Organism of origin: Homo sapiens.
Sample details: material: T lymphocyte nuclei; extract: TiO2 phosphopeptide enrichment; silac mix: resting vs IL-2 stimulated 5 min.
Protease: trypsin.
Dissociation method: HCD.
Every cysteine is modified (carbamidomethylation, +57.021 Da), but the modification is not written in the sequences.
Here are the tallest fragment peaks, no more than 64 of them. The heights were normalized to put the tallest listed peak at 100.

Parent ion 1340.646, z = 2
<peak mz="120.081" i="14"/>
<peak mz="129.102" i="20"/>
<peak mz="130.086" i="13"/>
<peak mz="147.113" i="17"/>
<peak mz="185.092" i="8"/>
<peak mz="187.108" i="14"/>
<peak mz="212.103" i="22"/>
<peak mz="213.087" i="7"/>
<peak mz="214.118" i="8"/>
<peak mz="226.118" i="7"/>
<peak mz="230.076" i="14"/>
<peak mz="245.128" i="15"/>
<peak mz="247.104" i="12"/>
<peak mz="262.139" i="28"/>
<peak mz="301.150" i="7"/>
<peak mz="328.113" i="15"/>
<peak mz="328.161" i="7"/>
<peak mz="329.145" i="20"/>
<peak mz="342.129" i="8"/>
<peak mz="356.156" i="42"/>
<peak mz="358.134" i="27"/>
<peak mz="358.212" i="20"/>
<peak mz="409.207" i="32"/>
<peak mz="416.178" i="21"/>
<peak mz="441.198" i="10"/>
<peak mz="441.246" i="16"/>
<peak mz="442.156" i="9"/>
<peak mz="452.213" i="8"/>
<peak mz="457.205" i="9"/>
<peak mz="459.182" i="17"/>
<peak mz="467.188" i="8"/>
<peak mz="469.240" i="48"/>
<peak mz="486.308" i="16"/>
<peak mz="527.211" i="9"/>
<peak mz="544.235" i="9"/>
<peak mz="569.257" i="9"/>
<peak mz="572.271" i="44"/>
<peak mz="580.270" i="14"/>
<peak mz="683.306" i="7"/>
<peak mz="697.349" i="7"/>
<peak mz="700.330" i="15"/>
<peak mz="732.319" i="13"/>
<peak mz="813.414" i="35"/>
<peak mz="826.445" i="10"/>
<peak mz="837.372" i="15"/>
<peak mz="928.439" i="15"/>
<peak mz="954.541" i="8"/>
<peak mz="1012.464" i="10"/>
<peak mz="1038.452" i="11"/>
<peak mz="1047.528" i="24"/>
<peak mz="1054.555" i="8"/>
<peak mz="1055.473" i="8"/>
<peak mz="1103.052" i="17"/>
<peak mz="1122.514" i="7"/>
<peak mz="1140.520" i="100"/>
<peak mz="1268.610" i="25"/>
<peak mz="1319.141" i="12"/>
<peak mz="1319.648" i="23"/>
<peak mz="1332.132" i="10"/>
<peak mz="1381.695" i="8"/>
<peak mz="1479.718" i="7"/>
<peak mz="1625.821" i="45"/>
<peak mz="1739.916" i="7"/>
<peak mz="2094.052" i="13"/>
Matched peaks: y9 = 1140.520, int(PSGNL) = 469.240, y13 = 1625.821, y4 = 572.271, int(PSGN) = 356.156, y6 = 813.414, y3 = 409.207, y2 = 262.139, int(NDQ) = 358.134, y10 = 1268.610, y18(2+) = 1047.528, b2-18 = 212.103, y1-18 = 129.102, int(LPF) = 358.212, int(VND) = 329.145, y1 = 147.113, b4 = 459.182, y19-17(2+) = 1103.052, int(PFLK) = 486.308, y7 = 928.439, int(PDD) = 328.113, int(PF) = 245.128, y5 = 700.330, int(ND) = 230.076, F immonium = 120.081, y18 = 2094.052, y1-17 = 130.086, int(PDDIQY) = 732.319, b10-17 = 1038.452, parent-17(2+) = 1332.132, int(PDDI) = 441.198, b4-17 = 442.156, int(PDDIQ) = 569.257, int(VNDQ) = 457.205, b10 = 1055.473, y11 = 1381.695, int(PS) = 185.092, int(VN) = 214.118, y5-17 = 683.306, y9-18 = 1122.514, int(PD) = 213.087, int(QP) = 226.118
ID: (+43.01)-SVNDQPSGNLPFLKPDDIQYFDK (confidence 0.99)
Modifications: carbamylation on the N-terminus
Backbone bonds with an ion: 13 of 22
Precursor neutral mass: 2679.277 Da
Residues the ladder does not order: S1-D4, P6-L10, P11-F12, P15-D16